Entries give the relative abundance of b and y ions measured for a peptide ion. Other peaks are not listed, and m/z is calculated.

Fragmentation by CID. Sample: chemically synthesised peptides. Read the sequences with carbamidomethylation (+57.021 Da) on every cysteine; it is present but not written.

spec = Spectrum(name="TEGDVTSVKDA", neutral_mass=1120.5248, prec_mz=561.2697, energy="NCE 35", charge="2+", mz=[205.082, 231.098, 288.119, 333.177, 403.146, 432.245, 446.225, 459.232, 502.214, 510.746, 516.746, 519.277, 603.262, 620.325, 690.294, 719.393, 789.362, 834.420, 891.442, 917.457, 1020.484], I=[8, 26, 2, 23, 10, 8, 3, 1, 23, 2, 48, 22, 7, 47, 3, 17, 19, 5, 100, 19, 1], assignment=["y2", "b2", "b3", "y3", "b4", "y4", "y9²⁺", "b9²⁺", "b5", "y10²⁺", "b10²⁺", "y5", "b6", "y6", "b7", "y7", "b8", "y8", "y9", "b9", "y10"])

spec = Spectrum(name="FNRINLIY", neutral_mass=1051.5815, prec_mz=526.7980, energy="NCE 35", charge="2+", mz=[182.081, 262.119, 295.165, 379.719, 436.261, 453.264, 531.304, 645.347, 758.431, 871.515], I=[39, 9, 8, 14, 80, 3, 3, 6, 28, 100], assignment=["y1", "b2", "y2", "b6²⁺", "b7²⁺", "y7²⁺", "b4", "b5", "b6", "b7"])

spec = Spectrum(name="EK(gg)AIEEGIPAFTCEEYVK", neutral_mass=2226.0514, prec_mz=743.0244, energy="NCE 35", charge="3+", mz=[409.245, 436.211, 464.708, 492.753, 538.287, 541.280, 556.309, 576.798, 622.287, 650.333, 667.330, 678.829, 685.352, 700.856, 707.340, 771.861, 780.872, 814.394, 827.360, 836.382, 845.393, 871.416, 892.924, 909.914, 928.408, 984.500, 991.446, 1040.980, 1075.476, 1146.514, 1243.566], I=[2, 2, 1, 12, 4, 1, 1, 4, 100, 7, 3, 2, 3, 3, 3, 3, 2, 1, 4, 1, 2, 13, 3, 6, 6, 45, 4, 16, 4, 1, 16], assignment=["y3", "b7²⁺", "y7²⁺", "b8²⁺", "y4", "b9²⁺", "b4", "b10²⁺", "y10²⁺", "b11²⁺", "y5", "y11²⁺", "b5", "b12²⁺", "y12²⁺", "y13²⁺", "b13²⁺", "b6", "y6", "y14²⁺", "b14²⁺", "b7", "y15²⁺", "b15²⁺", "y7", "b8", "b16²⁺", "b17²⁺", "y8", "y9", "y10"])

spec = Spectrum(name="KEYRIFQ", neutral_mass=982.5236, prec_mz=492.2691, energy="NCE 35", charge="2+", mz=[147.076, 258.145, 294.145, 407.229, 419.235, 421.208, 428.222, 563.330, 577.309, 690.393, 726.393, 837.462, 855.436], I=[7, 2, 10, 1, 18, 1, 5, 5, 4, 9, 63, 30, 100], assignment=["y1", "b2", "y2", "y3", "b6²⁺", "b3", "y6²⁺", "y4", "b4", "b5", "y5", "b6", "y6"])

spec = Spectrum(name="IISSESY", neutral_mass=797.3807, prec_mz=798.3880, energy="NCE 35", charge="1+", mz=[227.175, 269.113, 314.207, 398.156, 401.239, 485.188, 530.282, 572.220, 617.314, 685.304], I=[2, 16, 14, 8, 9, 21, 100, 71, 90, 6], assignment=["b2", "y2", "b3", "y3", "b4", "y4", "b5", "y5", "b6", "y6"])

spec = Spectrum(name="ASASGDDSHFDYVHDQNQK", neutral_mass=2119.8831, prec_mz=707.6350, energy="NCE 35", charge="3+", mz=[317.146, 385.183, 434.717, 489.194, 516.249, 517.273, 573.762, 604.221, 627.239, 632.300, 647.297, 691.253, 715.826, 745.303, 759.342, 769.359, 802.816, 816.856, 828.312, 866.845, 868.427, 874.369, 902.880, 923.867, 946.396, 981.914, 987.896, 1025.430, 1031.490, 1090.407, 1146.517, 1253.471, 1293.586, 1352.539], I=[2, 14, 1, 1, 21, 12, 3, 2, 1, 12, 8, 3, 2, 2, 19, 15, 10, 21, 2, 1, 2, 21, 81, 2, 100, 67, 6, 6, 5, 8, 2, 1, 1, 3], assignment=["b4", "y6²⁺", "y7²⁺", "b6", "y8²⁺", "y4", "y9²⁺", "b7", "b12²⁺", "y5", "y10²⁺", "b8", "y11²⁺", "b14²⁺", "y12²⁺", "y6", "b15²⁺", "y13²⁺", "b9", "b16²⁺", "y7", "y14²⁺", "y15²⁺", "b17²⁺", "y16²⁺", "y17²⁺", "b18²⁺", "y18²⁺", "y8", "b11", "y9", "b12", "y10", "b13"])

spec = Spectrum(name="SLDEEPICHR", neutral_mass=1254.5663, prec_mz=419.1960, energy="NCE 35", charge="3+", mz=[175.119, 201.123, 312.178, 316.150, 341.676, 406.198, 470.719, 472.209, 528.232, 574.235, 585.293, 682.345], I=[10, 17, 2, 2, 3, 2, 6, 2, 100, 4, 2, 1], assignment=["y1", "b2", "y2", "b3", "y5²⁺", "y6²⁺", "y7²⁺", "y3", "y8²⁺", "b5", "y4", "y5"])

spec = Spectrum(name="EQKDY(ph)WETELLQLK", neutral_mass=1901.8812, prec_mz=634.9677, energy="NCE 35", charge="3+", mz=[194.631, 258.108, 260.197, 372.237, 372.634, 386.203, 388.255, 422.761, 465.673, 487.282, 501.230, 530.195, 580.322, 580.718, 614.424, 645.240, 701.836, 743.466, 744.260, 758.324, 759.350, 822.353, 823.397, 844.514, 878.895, 887.427, 930.339, 973.556, 1059.382, 1160.430, 1289.472], I=[2, 1, 9, 8, 3, 3, 16, 19, 8, 10, 48, 24, 3, 24, 100, 11, 41, 23, 12, 22, 4, 20, 8, 39, 12, 9, 8, 6, 6, 3, 1], assignment=["y3²⁺", "b2", "y2", "y6²⁺", "b5²⁺", "b3", "y3", "y7²⁺", "b6²⁺", "y8²⁺", "b4", "b7²⁺", "y9²⁺", "b8²⁺", "y5", "b9²⁺", "y10²⁺", "y6", "b5", "b11²⁺", "y11²⁺", "b12²⁺", "y12²⁺", "y7", "b13²⁺", "y13²⁺", "b6", "y8", "b7", "b8", "b9"])

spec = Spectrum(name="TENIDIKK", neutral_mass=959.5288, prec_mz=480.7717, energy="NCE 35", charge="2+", mz=[147.113, 231.098, 275.208, 345.140, 365.727, 388.292, 430.248, 458.225, 503.319, 573.251, 616.403, 686.336, 730.446, 814.430, 859.488], I=[4, 36, 6, 12, 15, 24, 19, 9, 27, 17, 17, 9, 100, 2, 2], assignment=["y1", "b2", "y2", "b3", "y6²⁺", "y3", "y7²⁺", "b4", "y4", "b5", "y5", "b6", "y6", "b7", "y7"])

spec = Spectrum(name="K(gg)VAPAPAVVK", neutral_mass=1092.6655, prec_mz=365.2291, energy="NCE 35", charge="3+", mz=[207.129, 255.655, 257.173, 291.174, 339.700, 341.218, 345.250, 375.219, 376.737, 413.251, 416.287, 424.753, 474.287, 510.303, 513.340, 581.341, 584.377, 681.429], I=[10, 20, 66, 15, 5, 100, 4, 3, 18, 35, 8, 2, 1, 5, 41, 25, 2, 18], assignment=["b3²⁺", "b4²⁺", "y5²⁺", "b5²⁺", "b6²⁺", "y7²⁺", "y3", "b7²⁺", "y8²⁺", "b3", "y4", "b8²⁺", "b9²⁺", "b4", "y5", "b5", "y6", "y7"])

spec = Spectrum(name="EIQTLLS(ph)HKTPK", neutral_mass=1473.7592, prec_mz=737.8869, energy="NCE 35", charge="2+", mz=[243.134, 244.166, 345.213, 371.193, 389.186, 445.728, 472.240, 473.308, 501.736, 502.270, 552.794, 565.784, 585.324, 610.367, 616.308, 616.824, 664.834, 673.366, 698.408, 777.365, 890.450, 1002.466, 1003.534, 1104.581, 1130.561, 1231.608, 1232.640], I=[1, 18, 18, 3, 2, 4, 2, 41, 1, 2, 5, 3, 6, 12, 7, 3, 8, 100, 18, 10, 6, 2, 5, 3, 10, 9, 3], assignment=["b2", "y2", "y3", "b3", "y6²⁺", "y7²⁺", "b4", "y4", "b8²⁺", "y8²⁺", "y9²⁺", "b9²⁺", "b5", "y5", "b10²⁺", "y10²⁺", "b11²⁺", "y11²⁺", "b6", "y6", "y7", "b8", "y8", "y9", "b9", "b10", "y10"])

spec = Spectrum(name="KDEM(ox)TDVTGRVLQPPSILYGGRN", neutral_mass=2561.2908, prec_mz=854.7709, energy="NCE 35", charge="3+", mz=[373.172, 403.205, 488.764, 537.291, 566.268, 575.264, 624.798, 657.862, 679.352, 681.340, 707.396, 736.282, 745.369, 785.447, 792.436, 793.896, 813.957, 835.350, 842.422, 864.481, 879.468, 914.015, 936.398, 942.480, 971.529, 976.521, 999.022, 1022.053, 1073.574, 1080.554, 1095.570, 1137.575, 1160.092, 1201.632, 1215.626, 1217.605, 1314.716, 1361.673, 1489.732], I=[2, 5, 2, 49, 15, 7, 5, 5, 17, 15, 2, 37, 51, 7, 10, 15, 22, 12, 15, 22, 10, 73, 5, 7, 32, 27, 7, 29, 100, 5, 24, 2, 29, 10, 5, 54, 5, 5, 15], assignment=["b3", "y4", "y9²⁺", "y10²⁺", "y5", "b10²⁺", "b11²⁺", "y12²⁺", "y6", "b12²⁺", "y13²⁺", "b6", "b13²⁺", "y14²⁺", "y7", "b14²⁺", "y15²⁺", "b7", "b15²⁺", "y16²⁺", "y8", "y17²⁺", "b8", "b17²⁺", "y18²⁺", "y9", "b18²⁺", "y19²⁺", "y10", "b19²⁺", "y20²⁺", "b21²⁺", "y21²⁺", "y11", "b22²⁺", "y22²⁺", "y12", "b12", "b13"])